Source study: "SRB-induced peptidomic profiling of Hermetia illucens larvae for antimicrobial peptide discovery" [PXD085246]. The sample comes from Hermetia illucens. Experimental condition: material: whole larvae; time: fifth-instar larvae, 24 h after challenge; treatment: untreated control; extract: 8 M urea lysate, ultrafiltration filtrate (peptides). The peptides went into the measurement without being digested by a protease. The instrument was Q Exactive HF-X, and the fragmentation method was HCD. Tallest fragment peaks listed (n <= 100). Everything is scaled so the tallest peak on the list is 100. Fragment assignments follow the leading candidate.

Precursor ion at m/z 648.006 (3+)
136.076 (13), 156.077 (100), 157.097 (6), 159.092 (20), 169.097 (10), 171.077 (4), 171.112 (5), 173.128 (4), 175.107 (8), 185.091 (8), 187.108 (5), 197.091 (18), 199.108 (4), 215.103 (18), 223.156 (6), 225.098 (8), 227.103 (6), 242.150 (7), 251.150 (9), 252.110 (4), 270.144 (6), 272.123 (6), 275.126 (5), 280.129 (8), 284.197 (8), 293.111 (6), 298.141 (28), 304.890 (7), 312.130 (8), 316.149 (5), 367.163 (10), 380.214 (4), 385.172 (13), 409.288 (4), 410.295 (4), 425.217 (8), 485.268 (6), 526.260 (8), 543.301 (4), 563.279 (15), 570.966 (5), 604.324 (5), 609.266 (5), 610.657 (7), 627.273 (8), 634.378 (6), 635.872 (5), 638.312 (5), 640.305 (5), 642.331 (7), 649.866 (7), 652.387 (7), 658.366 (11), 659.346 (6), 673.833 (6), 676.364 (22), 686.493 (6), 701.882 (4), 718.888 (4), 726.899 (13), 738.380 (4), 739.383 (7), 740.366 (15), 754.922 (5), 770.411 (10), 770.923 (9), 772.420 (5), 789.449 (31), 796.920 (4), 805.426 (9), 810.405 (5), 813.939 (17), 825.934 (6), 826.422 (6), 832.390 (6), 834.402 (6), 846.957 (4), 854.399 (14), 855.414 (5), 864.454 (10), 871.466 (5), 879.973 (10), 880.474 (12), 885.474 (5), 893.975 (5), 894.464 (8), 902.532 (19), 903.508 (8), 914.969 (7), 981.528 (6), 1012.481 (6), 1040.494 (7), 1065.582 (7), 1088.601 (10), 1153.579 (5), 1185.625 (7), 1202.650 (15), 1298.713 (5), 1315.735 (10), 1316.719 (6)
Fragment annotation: [(156.077, "y1"), (789.449, "y6"), (298.141, "b3-18"), (676.364, "y5"), (159.092, "immonium W"), (902.532, "y7"), (215.103, "b2"), (197.091, "b2-18"), (813.939, "y13^2"), (1202.650, "y9"), (563.279, "y4"), (740.366, "b7"), (854.399, "b8"), (385.172, "b4-18"), (726.899, "y11^2"), (658.366, "y10^2"), (1315.735, "y10"), (1088.601, "y8"), (770.411, "y12^2"), (864.454, "y14^2"), (251.150, "internal HL"), (805.426, "y13-17^2"), (425.217, "internal SSHL"), (225.098, "internal SH"), (312.130, "internal SSH"), (627.273, "b6"), (1040.494, "b9"), (1185.625, "y9-17"), (642.331, "p-17^3"), (649.866, "y10-17^2"), (914.969, "y15^2"), (1012.481, "a9"), (659.346, "y5-17"), (223.156, "internal HL-28"), (609.266, "b6-18"), (316.149, "b3"), (893.975, "b15^2"), (1153.579, "b10"), (772.420, "y6-17"), (885.474, "b15-17^2"), (187.108, "a2"), (1298.713, "y10-17"), (275.126, "y2-18"), (252.110, "internal NH")]
Putative IDs:
- [Acetyl]-ATTSSHLNWLIIRNHH	99%
Mods: acetylation on the N-terminus | Elemental formula: C86H132N28O24 | Calculated mass: 1940.9969 Da | Cleavages seen: 13 of 15 | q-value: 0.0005 | From protein: Large ribosomal subunit protein eL28 (HERILL_LOCUS5507, A0A7R8UKU0) | Neutral mass: 1940.996 Da | Stretches of unproven order: R13-H15